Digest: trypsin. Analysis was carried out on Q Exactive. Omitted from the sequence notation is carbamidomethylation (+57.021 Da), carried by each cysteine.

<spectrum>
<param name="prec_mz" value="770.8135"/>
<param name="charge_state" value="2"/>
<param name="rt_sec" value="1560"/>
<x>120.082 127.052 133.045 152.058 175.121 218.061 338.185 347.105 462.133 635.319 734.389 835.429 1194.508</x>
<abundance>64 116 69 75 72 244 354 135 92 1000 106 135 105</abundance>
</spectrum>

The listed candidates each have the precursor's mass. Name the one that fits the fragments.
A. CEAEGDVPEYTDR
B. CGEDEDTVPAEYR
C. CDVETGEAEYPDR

Choice B (CGEDEDTVPAEYR). In terms of matched b and y ions, the counts are 1 for A, 7 for B and 1 for C.

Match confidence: firm, 99%
Peaks accounted for: a1 (133.05) | y1 (175.12) | b2 (218.06) | y2 (338.19) | b3 (347.11) | b4 (462.13) | y5 (635.32) | y6 (734.39)